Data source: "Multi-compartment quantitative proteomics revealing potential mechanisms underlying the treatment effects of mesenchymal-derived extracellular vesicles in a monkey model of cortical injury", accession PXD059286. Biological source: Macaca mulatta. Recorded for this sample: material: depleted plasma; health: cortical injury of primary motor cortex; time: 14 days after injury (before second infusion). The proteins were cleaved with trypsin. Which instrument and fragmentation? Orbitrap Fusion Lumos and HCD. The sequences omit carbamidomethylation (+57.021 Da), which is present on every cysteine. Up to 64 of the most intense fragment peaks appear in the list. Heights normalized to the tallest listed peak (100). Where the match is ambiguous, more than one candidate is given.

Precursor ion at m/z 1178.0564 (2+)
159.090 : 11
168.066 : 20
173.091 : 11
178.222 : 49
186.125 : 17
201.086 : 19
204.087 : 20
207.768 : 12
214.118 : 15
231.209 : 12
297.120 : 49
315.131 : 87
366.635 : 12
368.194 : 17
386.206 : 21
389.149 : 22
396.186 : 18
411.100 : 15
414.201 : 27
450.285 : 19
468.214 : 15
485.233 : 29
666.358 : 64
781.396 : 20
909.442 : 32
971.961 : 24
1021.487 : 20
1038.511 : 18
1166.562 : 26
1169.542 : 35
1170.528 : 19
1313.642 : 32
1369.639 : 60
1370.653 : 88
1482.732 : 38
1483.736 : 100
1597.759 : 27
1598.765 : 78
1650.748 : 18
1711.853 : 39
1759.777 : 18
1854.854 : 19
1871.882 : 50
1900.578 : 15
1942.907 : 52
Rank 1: EANVACLDLGFQQGADSERFK
How sure: 0.99
Other possibilities: none found
Modifications: only the fixed ones
Chemical formula: C100H155N29O35S
Precursor mass error: +0.9 ppm
Matched intensity: 52%
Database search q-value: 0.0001
Protein's organism: Macaca mulatta
Labelled peaks:
1370.653,y_12 isotope
315.131,b_3
666.358,y_5
1369.639,y_12
297.120,b_3-H2O
1482.732,y_13
1169.542,precursor-NH3 2+
909.442,y_8
485.233,b_5
414.201,b_4
1597.759,y_14
389.149,internal CLD
386.206,a_4
781.396,y_6
201.086,b_2
450.285,y_3
1759.777,b_17-NH3
396.186,b_4-H2O
186.125,internal NV-CO
214.118,internal NV
468.214,b_5-NH3
173.091,a_2